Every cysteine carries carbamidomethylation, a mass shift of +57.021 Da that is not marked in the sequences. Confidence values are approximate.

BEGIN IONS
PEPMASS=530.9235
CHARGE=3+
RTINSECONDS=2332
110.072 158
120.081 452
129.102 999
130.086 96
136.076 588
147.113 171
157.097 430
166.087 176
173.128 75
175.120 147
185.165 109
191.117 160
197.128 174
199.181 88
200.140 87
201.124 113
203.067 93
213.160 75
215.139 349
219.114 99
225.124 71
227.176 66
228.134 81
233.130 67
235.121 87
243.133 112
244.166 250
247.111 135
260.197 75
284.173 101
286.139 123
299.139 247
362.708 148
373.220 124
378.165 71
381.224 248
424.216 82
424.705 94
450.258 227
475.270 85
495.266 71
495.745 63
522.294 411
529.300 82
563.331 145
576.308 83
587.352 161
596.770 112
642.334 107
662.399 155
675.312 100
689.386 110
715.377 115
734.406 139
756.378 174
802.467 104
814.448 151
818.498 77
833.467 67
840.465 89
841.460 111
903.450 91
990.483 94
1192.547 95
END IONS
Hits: {"GVELSDSFNFNPHK": "99%"}
Modified residues: none
Formula: C71H103N19O23
Monoisotopic mass: 1589.7474 Da
Mass error: +0.8 ppm
From protein: Dopa decarboxylase (PSYICH_LOCUS9323, A0A9P0D2E0)
Position in protein: 290-303
Neutral mass: 1589.749 Da
Explained peaks: immonium H = 110.072; immonium F = 120.081; a2+ = 129.102; y1-NH3+ = 130.086; y1+ = 147.113; b2+ = 157.097; y3++ = 191.117; y2+ = 284.173; b3+ = 286.139; y3+ = 381.224; y4+ = 495.266; y8++ = 495.745; y10++ = 596.770; y5+ = 642.334; y6+ = 756.378; y7+ = 903.450; y8+ = 990.483; y10+ = 1192.547

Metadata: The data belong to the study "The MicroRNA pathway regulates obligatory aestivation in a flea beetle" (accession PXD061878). Sample species: Psylliodes chrysocephalus. The peptides come from proteins digested with trypsin. Instrument used: Q Exactive. Fragmentation used: HCD.